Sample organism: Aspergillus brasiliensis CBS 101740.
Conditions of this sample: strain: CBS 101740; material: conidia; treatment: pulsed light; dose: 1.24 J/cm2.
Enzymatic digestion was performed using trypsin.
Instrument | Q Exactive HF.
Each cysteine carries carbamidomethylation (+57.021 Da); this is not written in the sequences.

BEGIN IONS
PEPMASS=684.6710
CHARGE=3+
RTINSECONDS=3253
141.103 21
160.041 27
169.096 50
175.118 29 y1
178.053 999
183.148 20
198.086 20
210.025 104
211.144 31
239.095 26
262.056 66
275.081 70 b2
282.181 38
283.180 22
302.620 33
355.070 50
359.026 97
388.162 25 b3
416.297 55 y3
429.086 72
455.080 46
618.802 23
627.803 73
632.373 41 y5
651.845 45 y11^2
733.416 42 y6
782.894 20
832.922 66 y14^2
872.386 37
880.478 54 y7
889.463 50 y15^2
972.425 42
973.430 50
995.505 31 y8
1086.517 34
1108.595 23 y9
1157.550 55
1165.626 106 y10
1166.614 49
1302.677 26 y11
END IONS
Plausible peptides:
1) NCLTNFHGLDFTTDKLR	secure, 99%
Elemental formula: C89H138N26O28S | Error: +0.8 ppm | Cleavages seen: 11 of 16 | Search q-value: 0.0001 | Observed mass: 2050.991 Da | Residues whose order the peaks leave open: N1-C2, T4-F6, T13-D14, K15-L16